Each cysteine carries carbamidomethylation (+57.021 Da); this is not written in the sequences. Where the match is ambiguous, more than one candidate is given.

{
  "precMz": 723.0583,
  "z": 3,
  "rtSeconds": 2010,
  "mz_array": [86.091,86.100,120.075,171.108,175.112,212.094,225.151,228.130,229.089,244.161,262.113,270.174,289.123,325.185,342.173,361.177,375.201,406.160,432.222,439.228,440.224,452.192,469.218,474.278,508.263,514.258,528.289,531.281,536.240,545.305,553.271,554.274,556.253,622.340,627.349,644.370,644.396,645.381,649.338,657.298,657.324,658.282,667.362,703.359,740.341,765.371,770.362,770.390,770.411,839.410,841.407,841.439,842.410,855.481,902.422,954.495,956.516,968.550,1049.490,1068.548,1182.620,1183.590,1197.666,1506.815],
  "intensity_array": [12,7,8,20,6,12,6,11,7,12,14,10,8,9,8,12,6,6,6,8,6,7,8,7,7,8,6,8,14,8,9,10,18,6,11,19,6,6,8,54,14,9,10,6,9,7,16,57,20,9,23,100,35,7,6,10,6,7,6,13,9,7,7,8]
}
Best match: VAVFNLP(+15.99)NLNNLAITSYMR with an M+1 precursor
Confidence: favoured
Close rivals: -
Observed mass: 2166.153 Da (M+1 peak)
Matched peaks:
m/z 171.108: b2
m/z 175.112: y1
m/z 228.130: internal-NL
m/z 229.089: internal-NN
m/z 262.113: internal-FN
m/z 270.174: b3
m/z 289.123: y2-NH3
m/z 342.173: internal-NLN
m/z 375.201: internal-FNL
m/z 432.222: internal-AVFN
m/z 452.192: y3-NH3
m/z 469.218: y3
m/z 514.258: b5-NH3
m/z 531.281: b5
m/z 556.253: y4
m/z 627.349: b6-NH3
m/z 644.370: b6
m/z 645.381: b6 13C
m/z 657.298: y5
m/z 770.390: y6
m/z 841.439: y7
m/z 954.495: y8
m/z 1068.548: y9
m/z 1182.620: y10

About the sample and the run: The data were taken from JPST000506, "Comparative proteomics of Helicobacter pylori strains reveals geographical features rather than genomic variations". Sample conditions: organism: Helicobacter pylori. The enzyme used for digestion was trypsin.